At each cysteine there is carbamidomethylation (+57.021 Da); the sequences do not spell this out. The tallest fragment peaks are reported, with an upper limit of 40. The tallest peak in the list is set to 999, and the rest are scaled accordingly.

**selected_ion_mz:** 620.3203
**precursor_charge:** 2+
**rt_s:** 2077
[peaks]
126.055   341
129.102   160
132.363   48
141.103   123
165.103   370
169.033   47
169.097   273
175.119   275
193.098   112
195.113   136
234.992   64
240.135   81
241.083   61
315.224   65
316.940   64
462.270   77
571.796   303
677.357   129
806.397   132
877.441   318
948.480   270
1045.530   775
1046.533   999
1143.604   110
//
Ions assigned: {"175.119": "y1 +R", "462.270": "y4 +SSL", "677.357": "y6 +SQ", "806.397": "y7 +E", "877.441": "y8 +A", "948.480": "y9 +A", "1045.530": "y10 +P", "571.796": "y11++ +P", "195.113": "b2 +PP", "141.103": "int(PA-CO)", "169.097": "int(PA)", "240.135": "int(PAA)", "1046.533": "y10 isotope"}
Top candidate: PPPAAESQSSLR - 0.99
Chemical formula: C52H86N16O19
Error: +0.4 ppm
Explained intensity: 73%
Bond coverage: 8 of 11
Protein: Band 4.1-like protein 2 (EPB41L2, O43491)
Residues: 49-60
Species: Homo sapiens
Residues whose order the peaks leave open: S7-Q8, S9-L11

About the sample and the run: Species: Homo sapiens. Acquired with HCD fragmentation.